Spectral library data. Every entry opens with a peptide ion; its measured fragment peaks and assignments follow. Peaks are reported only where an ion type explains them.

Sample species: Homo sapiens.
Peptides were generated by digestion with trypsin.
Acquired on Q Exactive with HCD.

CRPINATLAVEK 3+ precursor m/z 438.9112
[102.055, 13] "imm E"
[112.087, 12] "imm R-NH3"
[129.102, 100] "y1-H2O"
[130.086, 43] "y1-NH3"
[147.112, 75] "y1"
[243.090, 54] "b2-NH3"
[258.144, 80] "y2-H2O"
[260.116, 37] "b2"
[276.155, 66] "y2"
[284.197, 11] "int LAV"
[286.176, 23] "int ATL"
[300.154, 9] "int AVE"
[325.188, 26] "int PIN"
[357.169, 11] "b3"
[375.224, 49] "y3"
[442.259, 34] "a4"
[446.260, 82] "y4"
[470.254, 63] "b4"
[556.303, 14] "a5"
[559.347, 48] "y5"
[584.297, 79] "b5"
[627.343, 38] "a6"
[655.336, 30] "b6"
[660.386, 14] "y6"
[738.376, 17] "b7-H2O"
[756.383, 16] "b7"
Probability correct: 99%

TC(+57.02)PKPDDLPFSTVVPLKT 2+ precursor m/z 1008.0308
[230.149, 10] "y2-H2O"
[231.133, 7] "y2-NH3"
[234.090, 7] "a2"
[248.160, 74] "y2"
[262.085, 39] "b2"
[314.150, 9] "int PFS-H2O"
[328.113, 17] "int PDD"
[332.159, 9] "int PFS"
[339.238, 55] "int PLK"
[361.243, 8] "y3"
[386.183, 10] "int C(+57.02)PK"
[433.207, 5] "int PFST"
[438.307, 8] "int VPLK"
[440.286, 15] "y4-H2O"
[441.197, 20] "int PDDL"
[458.296, 100] "y4"
[512.742, 12] "b9²⁺"
[532.276, 14] "int PFSTV"
[538.251, 4] "int PDDLP"
[553.260, 10] "int PKPDD"
[557.368, 16] "y5"
[586.276, 7] "b10²⁺"
[620.787, 5] "b11-H2O²⁺"
[621.288, 5] "b11-H2O²⁺ isotope"
[631.347, 21] "int PFSTVV"
[666.348, 36] "int PKPDDL"
[671.318, 8] "b12-H2O²⁺"
[699.315, 4] "b6"
[814.341, 10] "b7"
[927.425, 34] "b8"
[1088.634, 20] "y10"
[1171.551, 4] "b10"
[1201.717, 7] "y11"
[1341.629, 6] "b12-H2O"
[1359.625, 4] "b12"
[1458.689, 9] "b13"
[1528.822, 36] "y14"
[1557.763, 17] "b14"
[1753.988, 6] "y16"
Probability correct: 99%